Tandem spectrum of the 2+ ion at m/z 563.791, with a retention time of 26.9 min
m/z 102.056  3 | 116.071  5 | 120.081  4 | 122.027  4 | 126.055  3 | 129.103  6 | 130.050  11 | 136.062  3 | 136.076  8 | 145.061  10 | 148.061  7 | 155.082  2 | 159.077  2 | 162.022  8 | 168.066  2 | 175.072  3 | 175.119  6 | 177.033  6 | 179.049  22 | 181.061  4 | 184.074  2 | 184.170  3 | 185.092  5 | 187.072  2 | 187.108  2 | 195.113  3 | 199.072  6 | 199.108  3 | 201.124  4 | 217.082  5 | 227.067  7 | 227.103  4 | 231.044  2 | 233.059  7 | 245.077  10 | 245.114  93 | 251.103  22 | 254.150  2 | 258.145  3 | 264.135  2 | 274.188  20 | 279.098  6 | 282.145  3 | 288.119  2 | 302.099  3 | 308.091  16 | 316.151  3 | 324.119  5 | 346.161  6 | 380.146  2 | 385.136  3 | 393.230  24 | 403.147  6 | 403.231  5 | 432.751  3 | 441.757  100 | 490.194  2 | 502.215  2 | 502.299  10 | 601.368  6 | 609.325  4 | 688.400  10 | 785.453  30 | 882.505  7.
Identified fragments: 175.12: y1, 274.19: y2, 403.23: y3, 502.30: y4, 601.37: y5, 688.40: y6, 785.45: y7, 393.23: y7++, 882.51: y8, 441.76: y8++, 245.08: b2, 432.75: y8-H2O++, 227.07: b2-H2O, 324.12: b3-H2O, 102.06: a1, 217.08: a2, 185.09: internal-PS, 187.11: internal-SV, 195.11: internal-PP, 264.14: internal-PPS-H2O, 282.15: internal-PPS, 609.33: internal-PPSVVE
Putative peptide: EDPPSVVEVR (firm, 99%)
Modifications: none
Elemental formula: C48H79N13O18
Calculated mass: 1125.5666 Da
Matched intensity: 46%
Cleavages seen: 8 of 9
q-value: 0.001
Observed mass: 1125.567 Da
Order not shown by the fragments: E1-D2

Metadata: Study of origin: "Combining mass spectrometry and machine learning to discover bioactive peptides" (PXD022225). The sample material stems from Mus musculus. Sample preparation did not include digestion with a protease. Fragmentation | HCD.